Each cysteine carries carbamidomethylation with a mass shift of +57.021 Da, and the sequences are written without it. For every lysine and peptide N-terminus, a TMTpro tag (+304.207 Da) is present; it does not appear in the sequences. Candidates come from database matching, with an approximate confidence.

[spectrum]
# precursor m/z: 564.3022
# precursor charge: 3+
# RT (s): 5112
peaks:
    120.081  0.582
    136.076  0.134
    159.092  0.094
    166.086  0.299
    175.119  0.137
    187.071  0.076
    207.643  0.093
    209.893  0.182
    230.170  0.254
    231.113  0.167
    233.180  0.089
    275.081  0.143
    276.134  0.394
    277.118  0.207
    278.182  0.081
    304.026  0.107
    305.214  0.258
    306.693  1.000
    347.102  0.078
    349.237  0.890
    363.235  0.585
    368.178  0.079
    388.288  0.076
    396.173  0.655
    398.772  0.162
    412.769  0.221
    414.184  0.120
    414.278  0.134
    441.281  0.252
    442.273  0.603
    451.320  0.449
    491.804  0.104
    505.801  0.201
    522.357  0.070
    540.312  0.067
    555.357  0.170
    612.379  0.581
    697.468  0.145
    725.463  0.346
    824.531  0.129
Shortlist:
1. HLGIVGECNIQF 99%
Chemical formula: C69[13C]7H120N18[15N]2O21S
Theoretical neutral mass: 1689.8833 Da
Mass error: +0.9 ppm
Intensity explained: 62%
Bond coverage: 8 of 11
Protein match: Carbamoyl-phosphate synthase [ammonia], mitochondrial (Cps1, P07756)
Species: Rattus norvegicus
Cleavage: one end was not made by the enzyme
Fragment ions: 120.08 imm. F; 166.09 y_1; 187.07 internal GE; 275.08 internal CN; 276.13 y_2-H2O; 277.12 y_2-NH3; 278.18 b_2++; 305.21 cleaved tag; 306.69 b_3++; 347.10 internal GEC; 363.24 b_4++; 412.77 b_5++; 414.28 a_1; 441.28 b_6++; 442.27 b_1; 505.80 b_7++; 555.36 b_2; 612.38 b_3; 697.47 a_4; 725.46 b_4; 824.53 b_5

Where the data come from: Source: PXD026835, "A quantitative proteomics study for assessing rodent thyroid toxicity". Sample: Rattus norvegicus. The digest was prepared with trypsin. For these measurements the instrument was Q Exactive HF and fragmentation was done by HCD.